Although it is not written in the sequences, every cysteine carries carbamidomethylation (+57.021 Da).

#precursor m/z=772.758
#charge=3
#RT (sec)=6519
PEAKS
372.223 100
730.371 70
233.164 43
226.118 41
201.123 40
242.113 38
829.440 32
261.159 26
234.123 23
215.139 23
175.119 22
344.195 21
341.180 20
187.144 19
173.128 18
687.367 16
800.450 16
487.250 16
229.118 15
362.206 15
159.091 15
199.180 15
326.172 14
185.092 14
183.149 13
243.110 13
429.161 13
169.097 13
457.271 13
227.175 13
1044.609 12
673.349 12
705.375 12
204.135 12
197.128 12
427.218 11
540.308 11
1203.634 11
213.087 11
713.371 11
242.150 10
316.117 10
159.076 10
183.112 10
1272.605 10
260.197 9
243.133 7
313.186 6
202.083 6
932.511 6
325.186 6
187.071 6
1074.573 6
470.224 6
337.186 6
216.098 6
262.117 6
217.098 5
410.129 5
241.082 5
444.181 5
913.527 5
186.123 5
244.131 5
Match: IFTLETILISNNQVGSVDPQK (0.90)
PTMs: none; Formula: C103H170N26O34; Protein's organism: Homo sapiens; Measured neutral mass: 2315.252 Da
Ion assignments: y3 372.223 | y7 730.371 | a2 233.164 | y8 829.440 | b2 261.159 | b3-H2O 344.195 | b6-H2O 687.367 | b7-H2O 800.450 | y4 487.250 | b3 362.206 | y6 673.349 | b6 705.375 | y12 1272.605 | y4-NH3 470.224 | int. SNNQ 444.181 | b8-H2O 913.527 | y4^2+ 244.131

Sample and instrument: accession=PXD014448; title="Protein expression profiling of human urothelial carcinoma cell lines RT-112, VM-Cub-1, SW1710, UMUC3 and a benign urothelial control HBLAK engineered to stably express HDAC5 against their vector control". The specimen is from Homo sapiens. Recorded for this sample: strain: UM-UC-3; material: cultured cells; genotype: empty vector control; health: urothelial carcinoma; medium: DMEM GlutaMAX with 10% fetal calf serum. Peptides were generated by digestion with trypsin. Note that the data were acquired on Q Exactive with HCD fragmentation.